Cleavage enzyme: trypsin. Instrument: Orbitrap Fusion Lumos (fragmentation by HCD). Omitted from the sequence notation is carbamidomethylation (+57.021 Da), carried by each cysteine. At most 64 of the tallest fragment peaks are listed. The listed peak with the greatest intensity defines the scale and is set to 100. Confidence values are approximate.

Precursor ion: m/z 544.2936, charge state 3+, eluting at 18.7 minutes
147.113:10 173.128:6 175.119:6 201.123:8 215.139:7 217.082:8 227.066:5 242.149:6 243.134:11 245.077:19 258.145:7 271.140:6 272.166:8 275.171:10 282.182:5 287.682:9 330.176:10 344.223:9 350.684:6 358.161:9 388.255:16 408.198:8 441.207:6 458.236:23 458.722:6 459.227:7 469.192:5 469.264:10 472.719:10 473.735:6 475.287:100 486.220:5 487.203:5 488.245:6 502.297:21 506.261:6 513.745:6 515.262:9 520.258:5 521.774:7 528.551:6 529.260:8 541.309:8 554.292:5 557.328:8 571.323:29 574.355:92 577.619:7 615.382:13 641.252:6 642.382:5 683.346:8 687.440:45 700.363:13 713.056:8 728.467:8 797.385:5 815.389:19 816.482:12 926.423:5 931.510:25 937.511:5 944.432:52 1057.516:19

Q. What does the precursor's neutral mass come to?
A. It is 1629.859 Da, since (m/z − 1.00728) × 3 gives that value.

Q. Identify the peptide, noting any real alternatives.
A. SK(gg)QLEDELVSLQK
Certainty: secure, 99%
Runners-up: none in contention

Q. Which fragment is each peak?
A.
147.11: y1
173.13: int SL-28
201.12: int SL
215.14: int LE-28
217.08: int ED-28
227.07: int ED-18
242.15: int QL
243.13: int LE
245.08: int ED
258.15: y2-17
275.17: y2
287.68: y5^2
330.18: b2
344.22: y6^2
350.68: b5^2
358.16: int LED
388.26: y3
408.20: b6^2
441.21: b3-17
458.24: b3
472.72: b7^2
475.29: y4
486.22: int QLED
487.20: int LEDE
520.26: b8-18^2
521.77: y9-18^2
529.26: b8^2
554.29: b4-17
557.33: y5-17
571.32: b4
574.36: y5
687.44: y6
700.36: b5
797.39: b6-18
815.39: b6
816.48: y7
926.42: b7-18
931.51: y8
944.43: b7
1057.52: b8

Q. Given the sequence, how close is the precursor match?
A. The calculated m/z comes out at 544.2931, for an error of +1.0 ppm.

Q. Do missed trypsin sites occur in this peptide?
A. It has none.

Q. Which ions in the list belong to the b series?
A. b2, b3, b4, b5, b6, b7 and b8.